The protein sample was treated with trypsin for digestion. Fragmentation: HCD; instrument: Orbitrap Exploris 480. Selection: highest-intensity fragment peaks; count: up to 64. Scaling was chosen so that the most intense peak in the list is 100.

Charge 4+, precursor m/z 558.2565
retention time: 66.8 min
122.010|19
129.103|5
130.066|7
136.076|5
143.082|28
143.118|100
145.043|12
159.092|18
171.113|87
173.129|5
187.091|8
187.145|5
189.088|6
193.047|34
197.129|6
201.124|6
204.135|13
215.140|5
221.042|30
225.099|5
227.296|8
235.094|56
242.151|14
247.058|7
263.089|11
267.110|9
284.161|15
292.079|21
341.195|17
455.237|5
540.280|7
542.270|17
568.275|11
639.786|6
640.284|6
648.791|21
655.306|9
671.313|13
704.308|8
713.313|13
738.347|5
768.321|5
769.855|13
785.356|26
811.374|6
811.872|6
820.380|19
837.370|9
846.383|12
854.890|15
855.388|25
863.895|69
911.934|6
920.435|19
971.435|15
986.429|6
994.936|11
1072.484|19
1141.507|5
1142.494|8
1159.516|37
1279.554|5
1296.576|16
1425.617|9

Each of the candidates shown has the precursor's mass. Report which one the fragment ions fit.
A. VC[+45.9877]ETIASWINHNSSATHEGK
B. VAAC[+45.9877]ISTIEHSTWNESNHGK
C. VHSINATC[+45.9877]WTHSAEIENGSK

VAAC[+45.9877]ISTIEHSTWNESNHGK, option B.

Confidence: 99%
Matched peaks:
129.103 → y_1-H2O
143.082 → int(AA)
143.118 → a_2
159.092 → imm W
171.113 → b_2
173.129 → int(IS-CO)
187.145 → int(TI-CO)
189.088 → int(ST)
193.047 → int(AC[+45.9877]-CO)
197.129 → int(TI-H2O)
201.124 → int(IS)
204.135 → y_2
215.140 → int(TI)
221.042 → int(AC[+45.9877])
225.099 → int(HS)
235.094 → int(C[+45.9877]I-CO)
242.151 → b_3
263.089 → int(C[+45.9877]I)
267.110 → int(EH)
292.079 → int(AAC[+45.9877])
341.195 → y_3
455.237 → y_4
542.270 → y_5
639.786 → y_11-H2O(2+)
640.284 → y_11-NH3(2+)
648.791 → y_11(2+)
671.313 → y_6
704.308 → y_12-H2O(2+)
713.313 → y_12(2+)
769.855 → y_13(2+)
785.356 → y_7
811.374 → y_14-H2O(2+)
811.872 → y_14-NH3(2+)
820.380 → y_14(2+)
854.890 → y_15-H2O(2+)
855.388 → y_15-NH3(2+)
863.895 → y_15(2+)
920.435 → y_16(2+)
971.435 → y_8
986.429 → y_17-NH3(2+)
994.936 → y_17(2+)
1072.484 → y_9
1141.507 → y_10-H2O
1142.494 → y_10-NH3
1159.516 → y_10
1279.554 → y_11-NH3
1296.576 → y_11
1425.617 → y_12